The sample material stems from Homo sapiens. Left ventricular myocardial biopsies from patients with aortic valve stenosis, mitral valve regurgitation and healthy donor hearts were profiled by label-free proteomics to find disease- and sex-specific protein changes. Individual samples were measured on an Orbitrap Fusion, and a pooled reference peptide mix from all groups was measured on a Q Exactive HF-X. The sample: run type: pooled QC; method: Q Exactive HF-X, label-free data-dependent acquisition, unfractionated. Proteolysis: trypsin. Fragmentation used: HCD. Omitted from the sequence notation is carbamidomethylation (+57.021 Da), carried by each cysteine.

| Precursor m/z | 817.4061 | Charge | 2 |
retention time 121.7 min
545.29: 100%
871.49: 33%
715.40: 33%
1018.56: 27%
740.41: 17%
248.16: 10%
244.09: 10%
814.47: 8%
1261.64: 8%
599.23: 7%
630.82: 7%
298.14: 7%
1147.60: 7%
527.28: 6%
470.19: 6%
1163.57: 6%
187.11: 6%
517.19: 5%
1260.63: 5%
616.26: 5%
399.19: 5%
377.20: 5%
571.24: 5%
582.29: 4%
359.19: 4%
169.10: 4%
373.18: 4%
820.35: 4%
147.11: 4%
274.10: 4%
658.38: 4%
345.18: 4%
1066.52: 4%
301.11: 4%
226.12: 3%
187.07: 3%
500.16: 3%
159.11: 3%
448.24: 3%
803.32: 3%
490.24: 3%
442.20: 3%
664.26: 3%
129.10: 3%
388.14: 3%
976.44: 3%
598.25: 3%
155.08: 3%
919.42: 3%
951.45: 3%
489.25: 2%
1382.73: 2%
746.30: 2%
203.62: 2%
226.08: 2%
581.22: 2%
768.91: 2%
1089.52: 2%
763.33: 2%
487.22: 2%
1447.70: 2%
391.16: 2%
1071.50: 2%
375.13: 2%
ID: VSGENEFGVGIPAETK (confidence 99%)
Mods: none
Calculated monoisotopic mass: 1632.7995 Da
Mass error: -1.1 ppm
Bond coverage: 13 of 15
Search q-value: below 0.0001
Neutral mass: 1632.798 Da
Peak labels:
| m/z | ion |
|---|---|
| 129.10 | y1-H2O |
| 147.11 | y1 |
| 159.11 | a2 |
| 169.10 | b2-H2O |
| 187.07 | internal-GE |
| 187.11 | b2 |
| 226.12 | b3-H2O |
| 248.16 | y2 |
| 274.10 | internal-SGE |
| 298.14 | internal-PAE |
| 301.11 | internal-GEN |
| 359.19 | y3-H2O |
| 377.20 | y3 |
| 388.14 | internal-SGEN |
| 391.16 | internal-NEF |
| 399.19 | internal-PAET |
| 448.24 | y4 |
| 470.19 | b5-NH3 |
| 487.22 | b5 |
| 527.28 | y5-H2O |
| 545.29 | y5 |
| 598.25 | b6-H2O |
| 599.23 | b6-NH3 |
| 616.26 | b6 |
| 658.38 | y6 |
| 715.40 | y7 |
| 746.30 | b7-NH3 |
| 763.33 | b7 |
| 803.32 | b8-NH3 |
| 814.47 | y8 |
| 820.35 | b8 |
| 871.49 | y9 |
| 919.42 | b9 |
| 976.44 | b10 |
| 1018.56 | y10 |
| 1071.50 | b11-H2O |
| 1089.52 | b11 |
| 1147.60 | y11 |
| 1261.64 | y12 |
| 1447.70 | y14 |
Likely co-fragmented peptide: QDMPPPGGYGPIDYK [z=2] - b2 244.09, b3 375.13, y10 1066.52, y11 1163.57, y12 1260.63